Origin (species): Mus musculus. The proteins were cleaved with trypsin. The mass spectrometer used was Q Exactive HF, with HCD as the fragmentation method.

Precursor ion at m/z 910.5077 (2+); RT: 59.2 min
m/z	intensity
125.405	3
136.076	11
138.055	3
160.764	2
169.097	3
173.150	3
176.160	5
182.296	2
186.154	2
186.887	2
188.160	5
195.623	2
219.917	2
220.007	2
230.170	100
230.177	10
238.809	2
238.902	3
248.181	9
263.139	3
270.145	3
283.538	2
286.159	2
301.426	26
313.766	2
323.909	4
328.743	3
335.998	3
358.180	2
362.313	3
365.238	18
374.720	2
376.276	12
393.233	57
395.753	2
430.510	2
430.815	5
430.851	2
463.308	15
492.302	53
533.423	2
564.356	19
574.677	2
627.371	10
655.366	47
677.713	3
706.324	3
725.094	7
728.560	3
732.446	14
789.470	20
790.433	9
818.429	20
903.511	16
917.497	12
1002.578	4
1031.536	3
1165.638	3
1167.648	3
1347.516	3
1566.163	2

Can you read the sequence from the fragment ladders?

For precursor m/z 910.5077 and charge 2+: neutral mass 1819.001 Da.

y-ion ladder, read starting at the C-terminus, from H2O plus a proton (19.018):
y1 376.276: +357.258 = K(+229.16)
y2 463.308: +87.032 = S
y3 564.356: +101.048 = T
y5 732.446: +168.090 = possibly A + P
y6 789.470: +57.024 = G
y7 903.511: +114.041 = N
y8 1002.578: +99.067 = V
y9 1165.638: +163.060 = Y
End of the y ladder to MH+: 654.37 = a gap, not read here

Here is the b series, read from the N-terminus and starting from a proton (1.007):
b1 393.233: +392.226 = Y with the terminal +229.16
b2 492.302: +99.069 = V
b3 655.366: +163.064 = Y
b4 818.429: +163.063 = Y
b5 917.497: +99.068 = V
b6 1031.536: +114.039 = N

What the steps support is [TMT6plex]-YVYYVNG(168.090 Da)TSK[TMT6plex]; they leave the rest open.

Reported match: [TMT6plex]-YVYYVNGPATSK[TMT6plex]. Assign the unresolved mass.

The gap of 168.090 is PA, calculated 168.090.
Peptide mass: 1818.992 Da (calculated).

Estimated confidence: 0.99
Marked peaks: [(136.076, "immonium Y"), (169.097, "internal PA"), (230.170, "tag ion"), (263.139, "internal VY"), (270.145, "internal PAT"), (365.238, "a1"), (376.276, "y1"), (393.233, "b1"), (463.308, "y2"), (492.302, "b2"), (564.356, "y3"), (627.371, "a3"), (655.366, "b3"), (732.446, "y5"), (789.470, "y6"), (790.433, "a4"), (818.429, "b4"), (903.511, "y7"), (917.497, "b5"), (1002.578, "y8"), (1031.536, "b6"), (1165.638, "y9")]